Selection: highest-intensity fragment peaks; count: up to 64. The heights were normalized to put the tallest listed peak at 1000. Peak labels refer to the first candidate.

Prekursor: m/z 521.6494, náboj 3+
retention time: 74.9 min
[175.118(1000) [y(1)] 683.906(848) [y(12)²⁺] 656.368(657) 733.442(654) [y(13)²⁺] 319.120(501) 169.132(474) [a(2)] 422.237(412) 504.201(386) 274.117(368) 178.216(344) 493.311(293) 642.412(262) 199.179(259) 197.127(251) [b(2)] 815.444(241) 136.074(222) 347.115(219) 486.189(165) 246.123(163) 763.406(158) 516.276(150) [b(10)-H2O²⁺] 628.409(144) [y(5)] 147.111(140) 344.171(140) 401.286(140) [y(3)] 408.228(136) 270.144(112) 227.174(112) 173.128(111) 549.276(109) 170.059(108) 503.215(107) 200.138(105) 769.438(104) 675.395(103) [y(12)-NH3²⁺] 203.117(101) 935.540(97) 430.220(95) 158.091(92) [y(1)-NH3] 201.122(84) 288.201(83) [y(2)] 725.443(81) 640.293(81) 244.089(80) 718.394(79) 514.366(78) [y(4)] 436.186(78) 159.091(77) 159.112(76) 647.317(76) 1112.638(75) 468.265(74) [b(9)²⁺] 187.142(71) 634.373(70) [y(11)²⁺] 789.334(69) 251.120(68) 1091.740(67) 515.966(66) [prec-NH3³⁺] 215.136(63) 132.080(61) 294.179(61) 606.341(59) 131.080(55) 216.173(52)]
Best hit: PVVRPLGSENLLLR (confidence 0.99)
Protein match: Phospholipid-transporting ATPase IH (ATP11A, P98196)
Protein positions: 239-252
Neutral mass: 1561.926 Da
Specificity: one end was not made by the enzyme
Order not fixed by the main ion series: R4-E9

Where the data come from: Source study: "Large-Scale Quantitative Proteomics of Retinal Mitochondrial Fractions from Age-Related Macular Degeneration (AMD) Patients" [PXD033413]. Organism(s): Homo sapiens. Sample conditions: material: retinal pigment epithelium, organelle-enriched fraction; clinical group: no AMD (Minnesota Grading System stage 1). Cleavage enzyme: trypsin. Tandem mass spectra were obtained on Orbitrap Fusion Lumos.